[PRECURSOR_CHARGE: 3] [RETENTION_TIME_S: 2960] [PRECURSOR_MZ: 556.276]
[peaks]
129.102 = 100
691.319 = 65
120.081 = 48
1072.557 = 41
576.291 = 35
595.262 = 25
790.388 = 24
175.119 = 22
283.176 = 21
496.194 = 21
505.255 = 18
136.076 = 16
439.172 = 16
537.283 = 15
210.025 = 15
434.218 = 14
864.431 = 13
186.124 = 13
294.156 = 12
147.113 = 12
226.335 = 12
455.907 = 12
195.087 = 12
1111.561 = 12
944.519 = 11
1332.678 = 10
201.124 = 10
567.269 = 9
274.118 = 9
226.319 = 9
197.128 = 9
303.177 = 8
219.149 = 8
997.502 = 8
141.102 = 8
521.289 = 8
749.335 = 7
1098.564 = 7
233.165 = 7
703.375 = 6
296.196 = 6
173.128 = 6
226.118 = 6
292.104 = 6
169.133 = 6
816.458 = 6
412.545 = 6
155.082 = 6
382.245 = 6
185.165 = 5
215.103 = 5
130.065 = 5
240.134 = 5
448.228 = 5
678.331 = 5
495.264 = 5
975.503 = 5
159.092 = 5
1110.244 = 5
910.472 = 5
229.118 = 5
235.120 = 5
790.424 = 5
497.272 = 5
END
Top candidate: DWHGVPGKVDAAMAGR
Probability correct: 99%
Mods: none; Chemical formula: C72H111N23O21S; Calculated monoisotopic mass: 1665.8046 Da; Intensity explained: 44%; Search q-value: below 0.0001
Interpreted peaks: {"175.119": "y1 +R", "303.177": "y3 +AG", "434.218": "y4 +M", "505.255": "y5 +A", "576.291": "y6 +A", "691.319": "y7 +D", "790.388": "y8 +V", "975.503": "y10 +GK", "1072.557": "y11 +P", "455.907": "y14(3+) +HGV", "439.172": "b3 +DWH", "496.194": "b4 +G", "595.262": "b5 +V", "749.335": "b7 +PG", "274.118": "a2", "567.269": "a5", "283.176": "int. PGK", "294.156": "int. HGV", "382.245": "int. VPGK", "497.272": "int. PGKVD", "159.092": "immonium W"}

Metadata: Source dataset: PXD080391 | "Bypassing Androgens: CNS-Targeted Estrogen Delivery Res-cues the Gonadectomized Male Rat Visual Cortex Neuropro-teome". The biological source of the sample is Rattus norvegicus. Peptides were generated by digestion with trypsin. The measurements were made on Orbitrap Exploris 480.